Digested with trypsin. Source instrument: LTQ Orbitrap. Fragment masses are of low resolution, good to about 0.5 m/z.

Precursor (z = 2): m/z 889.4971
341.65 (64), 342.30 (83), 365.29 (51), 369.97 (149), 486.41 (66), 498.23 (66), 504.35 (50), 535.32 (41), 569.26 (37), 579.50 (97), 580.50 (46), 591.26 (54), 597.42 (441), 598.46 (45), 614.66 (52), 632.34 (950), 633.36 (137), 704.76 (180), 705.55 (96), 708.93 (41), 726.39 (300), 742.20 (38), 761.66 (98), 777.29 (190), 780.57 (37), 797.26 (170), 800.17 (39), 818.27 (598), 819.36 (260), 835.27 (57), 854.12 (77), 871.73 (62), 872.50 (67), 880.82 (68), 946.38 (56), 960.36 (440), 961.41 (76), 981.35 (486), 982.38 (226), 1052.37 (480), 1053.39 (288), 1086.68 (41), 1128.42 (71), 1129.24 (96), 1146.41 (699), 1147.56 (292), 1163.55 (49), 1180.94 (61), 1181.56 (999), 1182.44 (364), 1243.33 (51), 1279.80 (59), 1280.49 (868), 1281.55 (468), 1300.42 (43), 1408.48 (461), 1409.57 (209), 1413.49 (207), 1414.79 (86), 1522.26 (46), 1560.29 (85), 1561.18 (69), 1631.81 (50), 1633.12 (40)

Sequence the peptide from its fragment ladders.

Precursor: m/z 889.4971; charge: 2+; neutral mass: 1776.980 Da.

Series: y; read from: C-terminus; start: water plus a proton (19.018):
y(n) 535.32: +516.30 = a stretch that the mass alone does not identify
y(n) 632.34: +97.02 = P
y(n) 818.27: +185.93 = W
y(n) 981.35: +163.08 = Y
y(n) 1052.37: +71.02 = A
y(n) 1181.56: +129.19 = E
y(n) 1280.49: +98.93 = V
y(n) 1408.48: +127.99 = K/Q
Final y -> MH+: 369.51 = a stretch that the mass alone does not identify

b ions in order from the N-terminus, measured from a proton (1.007):
b(n) 369.97: +368.96 = a stretch that the mass alone does not identify
b(n) 498.23: +128.26 = K/Q
b(n) 726.39: +228.16 = a gap, perhaps D + L/I, or E + V, or M + P, or N + N
b(n) 797.26: +70.87 = A
b(n) 960.36: +163.10 = Y
b(n) 1146.41: +186.05 = W
b(n) 1243.33: +96.92 = P
b(n) 1300.42: +57.09 = G
b(n) 1413.49: +113.07 = L/I
b(n) 1631.81: +218.32 = a gap, perhaps A + F, or A + M(+15.99), or M + S
Gap between the last b ion and the whole peptide (MH+, less water): 128.17 = K/Q

These steps get as far as [gap 368.96](K/Q)VEAYWPGL[gap 218.32](K/Q), leaving the gaps open. L stands for leucine or isoleucine, which have the same mass.

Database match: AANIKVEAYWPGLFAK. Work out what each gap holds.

The gap of 368.96 is AANI, calculated 369.201.
The gap of 218.32 is FA, calculated 218.106.
Calculated mass 1776.956 Da; observed 1776.980 Da.

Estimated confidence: very strong
Assigned peaks:
369.97,b4
498.23,b5
535.32,y5
569.26,a6
591.26,y10++
632.34,y6
633.36,y6 iso1
704.76,y12++
726.39,b7
761.66,y13++
797.26,b8
818.27,y7
819.36,y7 iso1
960.36,b9
961.41,b9 iso1
981.35,y8
982.38,y8 iso1
1052.37,y9
1053.39,y9 iso1
1128.42,b10-H2O
1146.41,b10
1147.56,b10 iso1
1163.55,y10-H2O
1181.56,y10
1182.44,y10 iso1
1243.33,b11
1280.49,y11
1281.55,y11 iso1
1300.42,b12
1408.48,y12
1409.57,y12 iso1
1413.49,b13
1631.81,b15